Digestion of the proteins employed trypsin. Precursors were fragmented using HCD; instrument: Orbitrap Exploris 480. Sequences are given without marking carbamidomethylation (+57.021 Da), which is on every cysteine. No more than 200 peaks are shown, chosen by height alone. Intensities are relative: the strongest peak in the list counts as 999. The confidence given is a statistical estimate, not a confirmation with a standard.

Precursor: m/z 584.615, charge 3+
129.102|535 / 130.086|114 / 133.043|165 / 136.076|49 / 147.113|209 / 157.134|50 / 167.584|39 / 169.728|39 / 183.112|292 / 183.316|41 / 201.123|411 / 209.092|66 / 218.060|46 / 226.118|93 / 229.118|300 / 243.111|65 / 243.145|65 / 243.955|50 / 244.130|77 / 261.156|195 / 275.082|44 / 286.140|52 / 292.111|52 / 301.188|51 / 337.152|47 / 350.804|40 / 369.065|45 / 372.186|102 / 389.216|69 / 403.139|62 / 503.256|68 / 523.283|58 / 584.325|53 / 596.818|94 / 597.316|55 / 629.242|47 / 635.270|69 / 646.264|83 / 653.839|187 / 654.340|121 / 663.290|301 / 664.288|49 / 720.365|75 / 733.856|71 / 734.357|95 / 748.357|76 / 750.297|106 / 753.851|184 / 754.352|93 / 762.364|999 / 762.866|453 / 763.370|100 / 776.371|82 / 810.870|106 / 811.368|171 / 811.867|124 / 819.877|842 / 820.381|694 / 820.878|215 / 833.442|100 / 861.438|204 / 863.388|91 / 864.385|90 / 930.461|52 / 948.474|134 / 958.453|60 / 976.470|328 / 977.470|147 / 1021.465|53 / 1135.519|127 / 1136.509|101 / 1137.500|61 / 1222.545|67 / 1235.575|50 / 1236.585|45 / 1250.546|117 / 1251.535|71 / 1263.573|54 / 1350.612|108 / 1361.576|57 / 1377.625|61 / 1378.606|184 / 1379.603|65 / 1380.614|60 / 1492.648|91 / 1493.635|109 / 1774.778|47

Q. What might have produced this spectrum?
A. LDGCNFRIICNQNK (very high)

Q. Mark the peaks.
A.
| m/z | ion |
|---|---|
| 129.102 | y1-H2O |
| 130.086 | y1-NH3 |
| 133.043 | immonium C(cam) |
| 147.113 | y1 |
| 201.123 | a2 |
| 218.060 | int. GC |
| 229.118 | b2 |
| 243.111 | int. NQ |
| 243.145 | y2-H2O |
| 244.130 | y2-NH3 |
| 261.156 | y2 |
| 275.082 | int. CN |
| 286.140 | b3 |
| 372.186 | y3-NH3 |
| 389.216 | y3 |
| 403.139 | int. CNQ |
| 503.256 | y4 |
| 523.283 | y8 2+ |
| 596.818 | y9 2+ |
| 597.316 | y9 2+ iso1 |
| 646.264 | y5-NH3 |
| 653.839 | y10 2+ |
| 654.340 | y10 2+ iso1 |
| 663.290 | y5 |
| 664.288 | y5 iso1 |
| 733.856 | y11 2+ |
| 734.357 | y11 2+ iso1 |
| 753.851 | y12-NH3 2+ |
| 754.352 | y12-NH3 2+ iso1 |
| 762.364 | y12 2+ |
| 762.866 | y12 2+ iso1 |
| 763.370 | y12 2+ iso2 |
| 776.371 | y6 |
| 810.870 | y13-H2O 2+ |
| 811.368 | y13-NH3 2+ |
| 811.867 | y13-NH3 2+ iso1 |
| 819.877 | y13 2+ |
| 820.381 | y13 2+ iso1 |
| 820.878 | y13 2+ iso2 |
| 863.388 | b7 |
| 864.385 | b7 iso1 |
| 948.474 | a8 |
| 958.453 | b8-H2O |
| 976.470 | b8 |
| 977.470 | b8 iso1 |

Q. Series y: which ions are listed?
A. y1, y2, y3, y4, y5, y6, y8, y9, y10, y11, y12 and y13.

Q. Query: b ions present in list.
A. b2, b3, b7 and b8.

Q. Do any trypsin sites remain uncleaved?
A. Count: 1. Location: after R7.